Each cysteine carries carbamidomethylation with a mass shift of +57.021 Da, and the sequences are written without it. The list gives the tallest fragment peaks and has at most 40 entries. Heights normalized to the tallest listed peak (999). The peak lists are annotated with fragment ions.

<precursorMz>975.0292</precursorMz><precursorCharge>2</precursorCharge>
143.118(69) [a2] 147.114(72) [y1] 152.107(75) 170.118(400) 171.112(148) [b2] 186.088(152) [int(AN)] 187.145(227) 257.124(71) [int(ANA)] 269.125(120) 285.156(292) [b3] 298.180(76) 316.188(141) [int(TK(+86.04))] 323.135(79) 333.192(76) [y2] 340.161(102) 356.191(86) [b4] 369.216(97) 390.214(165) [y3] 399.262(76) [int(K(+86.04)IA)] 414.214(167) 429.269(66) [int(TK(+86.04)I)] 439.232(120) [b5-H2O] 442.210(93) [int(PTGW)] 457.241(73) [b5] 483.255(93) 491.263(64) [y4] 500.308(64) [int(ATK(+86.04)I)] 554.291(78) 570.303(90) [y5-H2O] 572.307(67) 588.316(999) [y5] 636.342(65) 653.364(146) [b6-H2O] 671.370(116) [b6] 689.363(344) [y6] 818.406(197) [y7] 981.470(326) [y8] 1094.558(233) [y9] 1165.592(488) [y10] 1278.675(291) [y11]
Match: VANATK(+86.04)IALYETPTGWK
Estimated confidence: good, 90%
Modified residues: hydroxyisobutyrylation on K6
Cleavages seen: 15 of 16
Source protein: Phosphoglucomutase-1 (Pgm1, Q9D0F9)
Position in protein: 344-360

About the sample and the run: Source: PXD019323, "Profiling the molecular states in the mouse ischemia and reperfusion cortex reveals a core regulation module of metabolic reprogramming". Material from Mus musculus was analysed. Proteolytic enzyme: trypsin. Peptides were fragmented with HCD and the spectra were recorded on Q Exactive Plus.